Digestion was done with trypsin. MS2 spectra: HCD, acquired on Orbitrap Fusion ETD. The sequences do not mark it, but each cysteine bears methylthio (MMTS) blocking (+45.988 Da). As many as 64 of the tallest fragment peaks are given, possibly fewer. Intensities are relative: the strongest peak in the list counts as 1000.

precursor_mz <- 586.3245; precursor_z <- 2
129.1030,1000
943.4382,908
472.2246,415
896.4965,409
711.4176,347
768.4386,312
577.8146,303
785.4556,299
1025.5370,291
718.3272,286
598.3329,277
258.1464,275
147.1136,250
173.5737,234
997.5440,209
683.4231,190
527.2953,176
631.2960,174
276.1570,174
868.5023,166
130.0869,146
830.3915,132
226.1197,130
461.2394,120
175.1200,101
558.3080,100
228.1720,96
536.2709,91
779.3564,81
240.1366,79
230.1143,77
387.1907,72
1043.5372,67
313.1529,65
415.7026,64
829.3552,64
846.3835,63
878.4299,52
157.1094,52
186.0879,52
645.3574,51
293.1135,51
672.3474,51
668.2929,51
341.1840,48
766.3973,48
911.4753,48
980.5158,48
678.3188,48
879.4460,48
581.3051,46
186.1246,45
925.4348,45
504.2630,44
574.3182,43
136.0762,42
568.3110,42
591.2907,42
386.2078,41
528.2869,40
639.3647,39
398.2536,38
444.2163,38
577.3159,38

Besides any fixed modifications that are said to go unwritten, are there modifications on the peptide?
No modification to report.

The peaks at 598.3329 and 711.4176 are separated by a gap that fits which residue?
The residue mass of leucine or isoleucine (L/I) is 113.0841, which matches the gap of 113.0847.

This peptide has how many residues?
It contains 10 residues.

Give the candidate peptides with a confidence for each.
RQLEALGQEK
Chance of being right: 99%

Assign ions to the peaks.
147.1136,y1
276.1570,y2
461.2394,y4
574.3182,y5
645.3574,y6
398.2536,b3
527.2953,b4
598.3329,b5
711.4176,b6
768.4386,b7
896.4965,b8
1025.5370,b9
129.1030,y1-H2O
130.0869,y1-NH3
258.1464,y2-H2O
386.2078,y3-H2O
387.1907,y3-NH3
444.2163,y4-NH3
997.5440,y9-H2O
581.3051,b5-NH3
504.2630,b9-H2O 2+
683.4231,a6
868.5023,a8
577.3159,precursor-H2O 2+
577.8146,precursor-NH3 2+

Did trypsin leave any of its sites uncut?
After R1; 1 in total.

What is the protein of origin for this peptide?
Keratin, type II cytoskeletal 8 (Krt8, P11679), residues 155 to 164.

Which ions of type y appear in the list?
y1, y2, y4, y5 and y6.